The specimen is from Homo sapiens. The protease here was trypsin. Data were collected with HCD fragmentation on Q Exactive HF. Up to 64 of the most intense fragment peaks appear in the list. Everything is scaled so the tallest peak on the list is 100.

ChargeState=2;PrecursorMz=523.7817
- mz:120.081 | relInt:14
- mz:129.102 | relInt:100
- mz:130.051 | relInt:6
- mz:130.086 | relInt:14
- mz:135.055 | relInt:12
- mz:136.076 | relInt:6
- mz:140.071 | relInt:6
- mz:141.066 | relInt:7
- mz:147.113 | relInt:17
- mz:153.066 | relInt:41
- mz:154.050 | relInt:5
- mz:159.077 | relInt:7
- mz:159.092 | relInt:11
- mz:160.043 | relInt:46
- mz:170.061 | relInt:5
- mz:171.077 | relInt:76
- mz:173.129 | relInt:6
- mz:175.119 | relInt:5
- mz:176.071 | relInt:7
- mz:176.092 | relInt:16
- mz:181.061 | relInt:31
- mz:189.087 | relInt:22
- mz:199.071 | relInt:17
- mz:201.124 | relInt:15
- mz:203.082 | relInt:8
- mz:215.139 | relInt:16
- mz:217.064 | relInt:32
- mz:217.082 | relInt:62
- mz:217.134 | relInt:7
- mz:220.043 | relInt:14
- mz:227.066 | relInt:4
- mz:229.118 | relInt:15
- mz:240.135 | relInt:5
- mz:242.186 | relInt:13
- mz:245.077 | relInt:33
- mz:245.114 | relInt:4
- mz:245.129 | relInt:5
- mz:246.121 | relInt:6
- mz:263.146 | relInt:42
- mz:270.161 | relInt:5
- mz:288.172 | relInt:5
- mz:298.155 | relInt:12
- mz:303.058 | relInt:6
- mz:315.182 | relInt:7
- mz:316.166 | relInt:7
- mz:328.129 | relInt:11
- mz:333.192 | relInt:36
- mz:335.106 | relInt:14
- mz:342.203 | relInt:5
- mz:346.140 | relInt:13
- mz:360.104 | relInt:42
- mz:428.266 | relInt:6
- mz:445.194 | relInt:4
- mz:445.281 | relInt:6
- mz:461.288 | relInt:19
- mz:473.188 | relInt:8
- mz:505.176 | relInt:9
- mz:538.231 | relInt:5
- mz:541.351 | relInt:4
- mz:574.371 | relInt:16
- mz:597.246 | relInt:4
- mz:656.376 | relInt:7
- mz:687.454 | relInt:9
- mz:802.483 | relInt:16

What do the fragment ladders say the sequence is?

In neutral form, the 2+ precursor at m/z 523.7817 has a mass of 1045.549 Da.

With water plus a proton (19.018) as the starting point, the y ladder from the C-terminus reads:
y1 147.113: +128.095 = K
y2 333.192: +186.079 = W
y3 461.288: +128.096 = K
y4 574.371: +113.083 = L/I
y5 687.454: +113.083 = L/I
y6 802.483: +115.029 = D
End of the y ladder to MH+: 244.07 = a gap that could be D + E, or M(+15.99) + P

Take a proton (1.007) as the start and read the b series from the N-terminus:
b2 245.077: +244.070 = a gap that could be D + E, or M(+15.99) + P
b3 360.104: +115.027 = D
b4 473.188: +113.084 = L/I

Reading, N- to C-terminus: [244.070 Da]DLLKWK (unresolved stretches are given as masses). Read L as L or I.

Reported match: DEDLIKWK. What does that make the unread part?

The gap of 244.070 is DE, calculated 244.070.
Peptide mass: 1045.544 Da (calculated).

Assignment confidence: high, 99%
Annotated peaks:
129.102  y1-H2O
130.086  y1-NH3
147.113  y1
159.092  immonium W
217.082  a2
227.066  b2-H2O
245.077  b2
315.182  y2-H2O
316.166  y2-NH3
333.192  y2
342.203  internal-DLI
360.104  b3
428.266  internal-IKW
445.194  a4
461.288  y3
473.188  b4
541.351  internal-LIKW
574.371  y4
687.454  y5
802.483  y6